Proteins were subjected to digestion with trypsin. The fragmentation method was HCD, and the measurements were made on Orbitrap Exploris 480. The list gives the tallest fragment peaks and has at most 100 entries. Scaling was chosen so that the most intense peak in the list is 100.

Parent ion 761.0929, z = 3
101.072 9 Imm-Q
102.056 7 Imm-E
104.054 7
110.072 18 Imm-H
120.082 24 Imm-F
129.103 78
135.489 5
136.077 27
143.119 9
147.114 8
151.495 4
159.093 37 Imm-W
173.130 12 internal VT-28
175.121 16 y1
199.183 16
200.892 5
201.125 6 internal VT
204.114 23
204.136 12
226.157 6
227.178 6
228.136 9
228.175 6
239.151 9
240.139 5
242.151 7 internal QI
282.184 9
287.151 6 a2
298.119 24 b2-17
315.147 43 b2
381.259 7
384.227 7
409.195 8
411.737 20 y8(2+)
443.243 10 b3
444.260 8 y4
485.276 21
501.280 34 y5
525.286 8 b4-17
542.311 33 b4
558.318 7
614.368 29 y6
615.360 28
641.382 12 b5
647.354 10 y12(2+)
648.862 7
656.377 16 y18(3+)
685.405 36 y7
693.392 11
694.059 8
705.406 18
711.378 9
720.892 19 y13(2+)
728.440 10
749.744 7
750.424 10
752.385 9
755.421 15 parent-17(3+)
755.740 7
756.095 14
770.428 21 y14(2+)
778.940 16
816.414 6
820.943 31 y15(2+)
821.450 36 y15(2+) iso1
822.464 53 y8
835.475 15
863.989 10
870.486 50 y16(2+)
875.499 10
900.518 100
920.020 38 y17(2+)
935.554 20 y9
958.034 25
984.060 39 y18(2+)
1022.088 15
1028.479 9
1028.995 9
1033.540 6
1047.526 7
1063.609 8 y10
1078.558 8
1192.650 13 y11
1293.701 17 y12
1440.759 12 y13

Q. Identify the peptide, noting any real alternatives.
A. WQKVVTVFTEQIHALGPATR [firm]